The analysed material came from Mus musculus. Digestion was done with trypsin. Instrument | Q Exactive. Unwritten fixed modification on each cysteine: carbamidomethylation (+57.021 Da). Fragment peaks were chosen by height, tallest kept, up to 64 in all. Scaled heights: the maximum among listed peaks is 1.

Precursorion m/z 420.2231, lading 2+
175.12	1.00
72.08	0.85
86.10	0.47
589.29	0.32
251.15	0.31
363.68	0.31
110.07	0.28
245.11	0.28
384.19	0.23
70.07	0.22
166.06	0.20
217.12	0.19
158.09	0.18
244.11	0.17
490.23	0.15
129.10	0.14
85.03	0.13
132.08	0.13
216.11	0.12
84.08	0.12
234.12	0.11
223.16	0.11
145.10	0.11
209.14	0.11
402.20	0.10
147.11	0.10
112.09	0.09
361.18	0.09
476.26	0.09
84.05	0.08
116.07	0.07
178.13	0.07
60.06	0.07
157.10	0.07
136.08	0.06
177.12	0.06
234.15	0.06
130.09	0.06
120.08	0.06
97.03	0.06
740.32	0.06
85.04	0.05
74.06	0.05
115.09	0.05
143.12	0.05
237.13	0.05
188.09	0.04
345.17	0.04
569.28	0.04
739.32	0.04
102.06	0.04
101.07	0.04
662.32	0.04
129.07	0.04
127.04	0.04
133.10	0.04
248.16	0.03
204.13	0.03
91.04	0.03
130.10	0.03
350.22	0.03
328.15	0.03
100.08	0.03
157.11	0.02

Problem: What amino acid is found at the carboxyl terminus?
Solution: That is arginine (R).

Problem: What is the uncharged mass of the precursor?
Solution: It comes to 838.432 Da, via (m/z − 1.00728) × 2.

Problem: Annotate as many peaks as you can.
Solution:
175.12 y1
361.18 y3
490.23 y4
589.29 y5
363.68 y6²⁺
251.15 b2
350.22 b3
157.11 y1-H2O
158.09 y1-NH3
223.16 a2
209.14 HV-CO internal
237.13 HV internal
72.08 imm. V
84.05 imm. E-H2O
86.10 imm. L/I
102.06 imm. E
110.07 imm. H
112.09 imm. R-NH3

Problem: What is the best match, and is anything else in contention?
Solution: {"LHVEGER": "secure"}

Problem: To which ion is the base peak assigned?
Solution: m/z 175.12, ion y1, the last residue (R), charge 1+.